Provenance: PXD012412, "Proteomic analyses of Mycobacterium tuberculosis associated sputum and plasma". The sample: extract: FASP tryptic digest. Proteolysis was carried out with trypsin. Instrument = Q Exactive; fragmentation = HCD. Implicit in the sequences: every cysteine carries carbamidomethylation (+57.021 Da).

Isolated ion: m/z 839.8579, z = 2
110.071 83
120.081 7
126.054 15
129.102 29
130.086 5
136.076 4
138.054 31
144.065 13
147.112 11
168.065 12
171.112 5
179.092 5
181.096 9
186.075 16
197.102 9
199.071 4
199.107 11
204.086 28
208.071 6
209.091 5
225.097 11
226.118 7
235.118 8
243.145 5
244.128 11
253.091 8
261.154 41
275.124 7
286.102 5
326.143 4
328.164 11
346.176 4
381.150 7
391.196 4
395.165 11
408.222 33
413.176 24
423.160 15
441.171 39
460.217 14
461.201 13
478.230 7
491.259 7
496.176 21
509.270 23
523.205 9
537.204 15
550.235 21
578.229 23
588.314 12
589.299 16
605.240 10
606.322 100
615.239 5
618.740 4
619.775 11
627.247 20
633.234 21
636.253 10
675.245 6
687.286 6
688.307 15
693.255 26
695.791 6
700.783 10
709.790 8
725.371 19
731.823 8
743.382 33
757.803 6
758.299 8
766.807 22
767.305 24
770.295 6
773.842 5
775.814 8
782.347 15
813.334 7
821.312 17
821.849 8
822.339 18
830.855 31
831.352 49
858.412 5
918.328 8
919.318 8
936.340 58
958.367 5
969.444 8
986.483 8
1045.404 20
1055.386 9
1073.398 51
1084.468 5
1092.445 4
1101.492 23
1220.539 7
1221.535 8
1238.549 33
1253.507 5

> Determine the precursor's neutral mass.
The expression (m/z − 1.00728) × 2 evaluates to 1677.701 Da.

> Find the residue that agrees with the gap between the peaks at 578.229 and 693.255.
The interval measures 115.026 and matches aspartate (D), residue mass 115.027.

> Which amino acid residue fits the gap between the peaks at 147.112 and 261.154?
A gap of 114.042 fits asparagine (N), residue mass 114.043.

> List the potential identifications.
* DTSHHDQDHPTFNK: confident, 99%

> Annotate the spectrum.
y1 147.112
y2 261.154
y3 408.222
y4 509.270
y5 606.322
y6 743.382
y7 858.412
y9 1101.492
y10 1238.549
y10^2 619.775
y11^2 688.307
y12^2 731.823
y13^2 782.347
b4 441.171
b5 578.229
b6 693.255
b7 821.312
b8 936.340
b9 1073.398
b9^2 537.204
b11^2 636.253
b12^2 709.790
b13^2 766.807
y1-18 129.102
y1-17 130.086
y2-18 243.145
y2-17 244.128
y3-17 391.196
y4-18 491.259
y5-18 588.314
y5-17 589.299
y6-18 725.371
y8-17 969.444
y9-17 1084.468
y10-18 1220.539
b2-18 199.071
b3-18 286.102
b4-18 423.160
b6-18 675.245
b8-18 918.328
b8-17 919.318
b9-18 1055.386
b11-18^2 627.247
b12-18^2 700.783
b13-18^2 757.803
b13-17^2 758.299
a4 413.176
a5 550.235
a9 1045.404
precursor-18^2 830.855
precursor-17^2 831.352
PT-28 internal 171.112
PT-18 internal 181.096
SH-28 internal 197.102
PT internal 199.107
SH internal 225.097
HP internal 235.118
HD internal 253.091
HH internal 275.124
TSH internal 326.143
PTF-18 internal 328.164
PTF internal 346.176
HDQ internal 381.150
PTFN internal 460.217
HDQD internal 496.176
imm. H 110.071
imm. F 120.081
b13^2 M+1 767.305
y10-18 M+1 1221.535